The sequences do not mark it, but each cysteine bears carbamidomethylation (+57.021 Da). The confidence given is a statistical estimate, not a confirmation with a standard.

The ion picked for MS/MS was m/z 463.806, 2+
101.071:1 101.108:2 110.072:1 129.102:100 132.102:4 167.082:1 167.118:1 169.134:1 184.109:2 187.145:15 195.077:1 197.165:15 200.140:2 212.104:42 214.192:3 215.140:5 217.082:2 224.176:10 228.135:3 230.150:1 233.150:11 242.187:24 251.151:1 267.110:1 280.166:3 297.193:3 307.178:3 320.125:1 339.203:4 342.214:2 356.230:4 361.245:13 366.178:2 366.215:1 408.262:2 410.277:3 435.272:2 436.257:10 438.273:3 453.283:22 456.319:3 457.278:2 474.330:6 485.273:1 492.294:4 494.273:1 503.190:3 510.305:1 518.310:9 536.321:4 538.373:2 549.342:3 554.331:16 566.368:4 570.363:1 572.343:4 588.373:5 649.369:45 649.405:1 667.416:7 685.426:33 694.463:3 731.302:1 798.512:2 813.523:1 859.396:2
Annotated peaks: 132.10 (y1+), 233.15 (y2+), 361.25 (y3+), 474.33 (y4+), 588.37 (y5+), 685.43 (y6+), 798.51 (y7+), 242.19 (b2+), 453.28 (b4+), 566.37 (b5+), 694.46 (b6+), 215.14 (y2-H2O+), 456.32 (y4-H2O+), 570.36 (y5-H2O+), 667.42 (y6-H2O+), 224.18 (b2-H2O+), 435.27 (b4-H2O+), 436.26 (b4-NH3+), 549.34 (b5-NH3+), 101.11 (a1+), 214.19 (a2+), 538.37 (a5+), 356.23 (int(NLK)), 438.27 (int(LPNL)), 457.28 (int(NLKT)), 554.33 (int(PNLKT))
Best candidate: KLPNLKTL
Confidence in the match: 99%
Alternative assignments: n/a
Modified residues: none; Molecular formula: C43H79N11O11; Theoretical neutral mass: 925.5961 Da; Explained intensity: 40%; Cleavages seen: 7 of 7; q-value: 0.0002; Protein: Probable U2 small nuclear ribonucleoprotein A' (mog-2, Q9BLB6); Organism: Caenorhabditis elegans

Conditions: Origin (species): Caenorhabditis elegans. Recorded for this sample: strain: syp-4::ha(ie29); gfp::cosa-1(meIs8); genotype: HA-tagged SYP-4, GFP-tagged COSA-1; material: meiotic nuclei from germline; time: young adult (48 hours after L1); medium: peptone-enriched nematode growth medium with E. coli OP50; treatment: bait: anti-HA antibody (SYP-4::HA); extract: anti-HA immunoprecipitation, in-gel digestion. The enzyme used for digestion was chymotrypsin.